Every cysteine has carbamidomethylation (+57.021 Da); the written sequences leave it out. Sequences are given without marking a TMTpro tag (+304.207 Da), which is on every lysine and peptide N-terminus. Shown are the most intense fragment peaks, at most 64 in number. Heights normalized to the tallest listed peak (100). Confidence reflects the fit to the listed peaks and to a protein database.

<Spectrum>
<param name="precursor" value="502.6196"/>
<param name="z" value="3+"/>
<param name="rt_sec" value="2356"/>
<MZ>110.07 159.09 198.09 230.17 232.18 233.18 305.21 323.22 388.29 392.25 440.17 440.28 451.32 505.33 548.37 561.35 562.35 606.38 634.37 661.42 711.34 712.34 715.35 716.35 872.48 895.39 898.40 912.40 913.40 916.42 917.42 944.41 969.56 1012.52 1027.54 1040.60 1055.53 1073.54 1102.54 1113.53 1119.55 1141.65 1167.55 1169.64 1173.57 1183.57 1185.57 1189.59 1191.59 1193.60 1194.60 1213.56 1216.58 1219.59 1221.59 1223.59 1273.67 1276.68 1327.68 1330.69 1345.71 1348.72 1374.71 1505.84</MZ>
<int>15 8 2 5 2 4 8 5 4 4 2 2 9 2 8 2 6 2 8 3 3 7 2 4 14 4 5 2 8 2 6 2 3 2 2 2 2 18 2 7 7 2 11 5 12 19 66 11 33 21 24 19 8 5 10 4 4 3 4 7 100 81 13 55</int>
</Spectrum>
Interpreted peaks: no ion series assigned
Matches: no confident match

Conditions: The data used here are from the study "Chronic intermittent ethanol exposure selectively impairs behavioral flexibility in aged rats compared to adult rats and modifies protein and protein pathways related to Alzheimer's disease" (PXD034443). The sample originates from Rattus norvegicus. Recorded for this sample: material: hippocampus; time: aged (70 weeks old at start); tmt mix: ethanol gavage and water gavage rats; fraction: 22. The protease here was trypsin. The mass spectrometer was Q Exactive HF.